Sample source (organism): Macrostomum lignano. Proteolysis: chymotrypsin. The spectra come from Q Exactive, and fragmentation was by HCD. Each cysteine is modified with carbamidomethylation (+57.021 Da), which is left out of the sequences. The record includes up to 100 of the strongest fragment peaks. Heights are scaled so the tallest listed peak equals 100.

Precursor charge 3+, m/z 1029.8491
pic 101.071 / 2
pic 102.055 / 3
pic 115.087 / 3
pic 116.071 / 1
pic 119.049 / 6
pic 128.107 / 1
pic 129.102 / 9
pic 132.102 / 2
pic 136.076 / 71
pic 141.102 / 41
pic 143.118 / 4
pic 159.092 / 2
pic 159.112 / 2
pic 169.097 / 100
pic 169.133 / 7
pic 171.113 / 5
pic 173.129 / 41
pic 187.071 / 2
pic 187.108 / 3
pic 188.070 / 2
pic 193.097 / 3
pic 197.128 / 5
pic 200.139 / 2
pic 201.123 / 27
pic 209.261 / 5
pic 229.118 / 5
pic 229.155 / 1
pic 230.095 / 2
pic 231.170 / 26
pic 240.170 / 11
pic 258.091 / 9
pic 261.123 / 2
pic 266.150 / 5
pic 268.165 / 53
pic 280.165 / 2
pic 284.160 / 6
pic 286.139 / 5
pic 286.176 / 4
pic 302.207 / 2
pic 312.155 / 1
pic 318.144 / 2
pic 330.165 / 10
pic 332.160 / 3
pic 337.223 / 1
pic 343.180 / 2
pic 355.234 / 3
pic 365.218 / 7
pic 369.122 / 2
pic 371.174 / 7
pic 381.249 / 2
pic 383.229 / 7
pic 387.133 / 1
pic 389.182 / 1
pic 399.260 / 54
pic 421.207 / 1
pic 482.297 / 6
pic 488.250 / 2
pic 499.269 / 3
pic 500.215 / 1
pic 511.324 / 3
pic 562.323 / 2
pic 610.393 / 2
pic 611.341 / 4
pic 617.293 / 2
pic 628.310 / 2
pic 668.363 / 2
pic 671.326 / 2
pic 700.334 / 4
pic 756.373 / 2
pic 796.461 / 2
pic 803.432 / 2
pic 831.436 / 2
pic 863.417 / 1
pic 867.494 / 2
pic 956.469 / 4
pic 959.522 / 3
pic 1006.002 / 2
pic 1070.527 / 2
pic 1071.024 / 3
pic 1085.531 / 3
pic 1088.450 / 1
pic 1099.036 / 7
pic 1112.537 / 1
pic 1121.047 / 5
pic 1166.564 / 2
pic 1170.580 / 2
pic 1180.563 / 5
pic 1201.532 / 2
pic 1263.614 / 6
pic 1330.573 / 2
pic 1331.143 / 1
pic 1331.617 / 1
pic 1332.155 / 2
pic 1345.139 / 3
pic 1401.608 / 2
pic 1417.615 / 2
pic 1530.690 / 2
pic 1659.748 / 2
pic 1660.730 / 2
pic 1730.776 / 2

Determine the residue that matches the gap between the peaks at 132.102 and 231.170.
The gap amounts to 99.068; the matching residue is valine (V) at residue mass 99.068.

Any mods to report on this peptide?
None.

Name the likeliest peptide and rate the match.
TVEPCIKEQGCDLEAKPVSVVEGYPAVL, probability 99%

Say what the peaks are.
mz,ion
101.07,Imm-Q
102.06,Imm-E
132.10,y1
136.08,Imm-Y
173.13,a2
201.12,b2
231.17,y2
266.15,internal PVS-H2O
268.17,internal PAV
284.16,internal PVS
286.14,internal VEG
286.18,internal VSV
302.21,y3
312.16,b3-H2O
318.14,internal GYP
330.17,b3
332.16,internal YPA
369.12,internal EPC-H2O
371.17,internal PCI
381.25,y4-H2O
383.23,internal PVSV
387.13,internal EPC
389.18,internal GYPA
399.26,y4
482.30,internal PVSVV
499.27,internal PCIK
500.22,internal EPCI
562.32,y5
611.34,internal PVSVVE
628.31,internal PCIKE
700.33,b6
756.37,internal PCIKEQ
1085.53,b9
1112.54,b20-NH3(2+)
1121.05,b20(2+)
1170.58,b21(2+)
1263.61,b23(2+)
1345.14,b24(2+)
1417.62,b12
1530.69,b13
1659.75,b14
1730.78,b15

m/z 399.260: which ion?
m/z 399.260 is identified as y4, representing the last 4 residues (PAVL), charge 1+.

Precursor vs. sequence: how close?
-1.6 ppm, based on a calculated m/z of 1029.8508.

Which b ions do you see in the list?
b2, b3, b6, b9, b12, b13, b14, b15, b20, b21, b23 and b24.

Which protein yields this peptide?
Ig-like domain-containing protein (A0A1I8I158), residues 430 to 457 (shared; other genes: 3).